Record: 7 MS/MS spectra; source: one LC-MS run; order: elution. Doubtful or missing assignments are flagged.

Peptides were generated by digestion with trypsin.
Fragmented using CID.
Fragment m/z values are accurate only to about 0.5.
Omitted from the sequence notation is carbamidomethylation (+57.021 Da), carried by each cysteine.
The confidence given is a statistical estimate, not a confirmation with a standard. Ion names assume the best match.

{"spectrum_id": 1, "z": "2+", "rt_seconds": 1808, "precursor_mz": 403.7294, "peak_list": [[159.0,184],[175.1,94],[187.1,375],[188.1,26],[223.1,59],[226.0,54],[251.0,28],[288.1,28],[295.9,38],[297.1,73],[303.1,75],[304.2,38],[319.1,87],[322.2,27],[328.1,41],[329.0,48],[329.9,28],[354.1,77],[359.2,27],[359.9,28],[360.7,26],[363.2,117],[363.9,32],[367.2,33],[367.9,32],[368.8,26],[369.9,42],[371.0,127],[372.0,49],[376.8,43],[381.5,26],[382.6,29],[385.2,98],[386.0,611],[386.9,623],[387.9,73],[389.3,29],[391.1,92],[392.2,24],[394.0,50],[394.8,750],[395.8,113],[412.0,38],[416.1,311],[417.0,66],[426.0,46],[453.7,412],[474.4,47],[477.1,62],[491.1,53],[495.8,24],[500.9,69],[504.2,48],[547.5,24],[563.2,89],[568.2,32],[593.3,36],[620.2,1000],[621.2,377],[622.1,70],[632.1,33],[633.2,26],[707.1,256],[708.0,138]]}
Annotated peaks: a2 159.0, y1 175.1, b2 187.1, b3-H2O 226.0, y2 303.1, a4 363.2, b4 391.1, b4 isotope 392.2, parent-H2O^2 394.8, y3 416.1, y3 isotope 417.0, b5 504.2, y4 563.2, y5 620.2, y5 isotope 621.2
Likeliest peptide: VSGFLQR
Reliability: 0.85

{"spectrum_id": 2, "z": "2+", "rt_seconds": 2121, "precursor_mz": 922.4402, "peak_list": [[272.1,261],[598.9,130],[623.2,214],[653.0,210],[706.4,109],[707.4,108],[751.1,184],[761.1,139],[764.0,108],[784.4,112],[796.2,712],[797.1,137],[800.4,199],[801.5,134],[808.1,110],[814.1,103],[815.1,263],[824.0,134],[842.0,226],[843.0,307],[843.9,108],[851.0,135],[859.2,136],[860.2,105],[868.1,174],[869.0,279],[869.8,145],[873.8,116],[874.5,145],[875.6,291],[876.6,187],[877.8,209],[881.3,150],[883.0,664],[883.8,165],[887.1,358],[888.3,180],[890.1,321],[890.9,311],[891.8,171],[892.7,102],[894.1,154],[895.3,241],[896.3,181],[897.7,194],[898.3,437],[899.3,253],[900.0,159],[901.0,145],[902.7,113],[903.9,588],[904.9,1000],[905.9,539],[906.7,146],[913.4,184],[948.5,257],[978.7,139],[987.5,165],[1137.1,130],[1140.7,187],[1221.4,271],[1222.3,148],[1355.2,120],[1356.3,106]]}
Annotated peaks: y5 623.2, y6 751.1, y17^2 887.1, parent-H2O^2 913.4, b13 1221.4, b13 isotope 1222.3
Likeliest peptide: ASSSGVTSSSELQSTM[+15.9949]LR
Reliability: 0.30

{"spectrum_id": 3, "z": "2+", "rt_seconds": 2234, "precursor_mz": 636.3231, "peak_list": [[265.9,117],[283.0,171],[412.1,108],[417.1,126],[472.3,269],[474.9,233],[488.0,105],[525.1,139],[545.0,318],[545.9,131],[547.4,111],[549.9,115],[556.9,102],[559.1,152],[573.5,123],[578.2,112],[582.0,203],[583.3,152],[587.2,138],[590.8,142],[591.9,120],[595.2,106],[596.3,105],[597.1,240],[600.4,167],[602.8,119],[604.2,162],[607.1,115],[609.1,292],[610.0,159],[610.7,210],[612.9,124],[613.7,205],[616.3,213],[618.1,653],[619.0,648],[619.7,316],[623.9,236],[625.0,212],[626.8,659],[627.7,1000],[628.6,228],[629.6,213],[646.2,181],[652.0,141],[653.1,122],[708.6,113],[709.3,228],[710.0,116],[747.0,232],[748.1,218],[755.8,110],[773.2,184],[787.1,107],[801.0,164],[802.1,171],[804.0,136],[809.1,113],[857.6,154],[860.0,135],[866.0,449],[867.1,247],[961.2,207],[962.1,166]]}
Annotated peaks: a2 283.0, b3 412.1, y3 417.1, y4 488.0, b4 525.1, y5 545.0, y5 isotope 545.9, y6 646.2, y7 747.0, y9 961.2
Likeliest peptide: FYTLTTGANQR
Reliability: 0.85

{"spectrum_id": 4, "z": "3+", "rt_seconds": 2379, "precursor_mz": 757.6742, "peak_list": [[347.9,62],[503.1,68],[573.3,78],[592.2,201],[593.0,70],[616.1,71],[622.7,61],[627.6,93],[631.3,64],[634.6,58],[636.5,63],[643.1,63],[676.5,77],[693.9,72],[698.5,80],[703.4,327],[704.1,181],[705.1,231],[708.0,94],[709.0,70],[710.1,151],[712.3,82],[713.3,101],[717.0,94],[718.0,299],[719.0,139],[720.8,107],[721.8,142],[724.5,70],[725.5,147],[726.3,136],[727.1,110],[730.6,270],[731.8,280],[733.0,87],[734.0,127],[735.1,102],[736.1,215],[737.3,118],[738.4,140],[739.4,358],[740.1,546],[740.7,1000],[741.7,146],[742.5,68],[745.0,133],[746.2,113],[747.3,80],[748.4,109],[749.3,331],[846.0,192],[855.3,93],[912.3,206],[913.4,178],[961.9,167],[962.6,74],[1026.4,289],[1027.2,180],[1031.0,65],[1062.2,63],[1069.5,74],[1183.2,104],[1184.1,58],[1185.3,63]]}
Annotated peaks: y11^2 592.2, b6 631.3, y13-H2O^2 676.5, y14^2 734.0, b17-H2O^2 846.0, b17^2 855.3, b12 1185.3
Likeliest peptide: DDESLASSPSVPSYMAATESAR
Reliability: 0.60

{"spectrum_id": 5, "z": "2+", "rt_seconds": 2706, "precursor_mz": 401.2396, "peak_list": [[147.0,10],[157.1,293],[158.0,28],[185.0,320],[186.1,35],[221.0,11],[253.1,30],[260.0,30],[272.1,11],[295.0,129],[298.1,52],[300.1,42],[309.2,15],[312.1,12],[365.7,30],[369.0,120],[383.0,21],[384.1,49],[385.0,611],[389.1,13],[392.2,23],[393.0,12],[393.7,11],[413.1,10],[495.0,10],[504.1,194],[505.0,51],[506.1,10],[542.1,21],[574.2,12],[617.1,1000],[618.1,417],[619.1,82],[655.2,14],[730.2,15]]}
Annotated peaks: y1 147.0, a2 157.1, b2 185.0, y2 260.0, b3 298.1, y5-H2O^2 300.1, y6^2 365.7, parent-H2O^2 392.2, y4 504.1, y4 isotope 505.0, b5 542.1, y5 617.1, y5 isotope 618.1, b6 655.2
Likeliest peptide: ALLDELK
Reliability: 0.85

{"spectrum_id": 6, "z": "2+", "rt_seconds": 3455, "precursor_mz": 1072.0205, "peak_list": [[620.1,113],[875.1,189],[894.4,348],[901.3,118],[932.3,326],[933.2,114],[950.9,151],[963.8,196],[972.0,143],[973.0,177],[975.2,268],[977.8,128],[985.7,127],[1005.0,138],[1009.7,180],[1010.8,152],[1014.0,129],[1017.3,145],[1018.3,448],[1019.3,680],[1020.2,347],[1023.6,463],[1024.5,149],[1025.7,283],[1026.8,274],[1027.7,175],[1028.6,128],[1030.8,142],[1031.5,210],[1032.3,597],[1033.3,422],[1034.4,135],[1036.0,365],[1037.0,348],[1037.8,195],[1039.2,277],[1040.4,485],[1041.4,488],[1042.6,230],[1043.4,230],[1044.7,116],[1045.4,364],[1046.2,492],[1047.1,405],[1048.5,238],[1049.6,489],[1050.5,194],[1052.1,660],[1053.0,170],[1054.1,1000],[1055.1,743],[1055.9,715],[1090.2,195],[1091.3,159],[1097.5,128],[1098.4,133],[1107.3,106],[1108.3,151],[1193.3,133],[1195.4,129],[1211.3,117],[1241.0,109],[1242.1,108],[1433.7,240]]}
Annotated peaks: y6 620.1, y10 932.3, y10 isotope 933.2, y11 1019.3, y11 isotope 1020.2
Likeliest peptide: M[+15.9949]TLSEFNTLASGPSASIGSTR
Reliability: 0.50

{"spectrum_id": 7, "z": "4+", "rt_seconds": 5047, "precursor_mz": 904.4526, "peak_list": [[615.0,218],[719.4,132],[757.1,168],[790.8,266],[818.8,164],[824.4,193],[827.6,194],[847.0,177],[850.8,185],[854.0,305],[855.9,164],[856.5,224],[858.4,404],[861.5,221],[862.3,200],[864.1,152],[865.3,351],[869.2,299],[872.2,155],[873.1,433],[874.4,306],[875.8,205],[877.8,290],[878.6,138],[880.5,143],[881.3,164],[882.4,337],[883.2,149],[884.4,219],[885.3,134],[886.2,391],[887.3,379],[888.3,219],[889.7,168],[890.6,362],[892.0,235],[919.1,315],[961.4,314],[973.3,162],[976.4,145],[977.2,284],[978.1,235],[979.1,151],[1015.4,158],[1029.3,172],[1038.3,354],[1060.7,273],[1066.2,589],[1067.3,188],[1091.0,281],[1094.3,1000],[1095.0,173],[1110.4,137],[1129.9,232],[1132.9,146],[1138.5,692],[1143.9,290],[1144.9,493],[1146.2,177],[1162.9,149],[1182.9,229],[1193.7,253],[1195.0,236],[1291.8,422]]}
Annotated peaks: no assignments
Likeliest peptide: not identified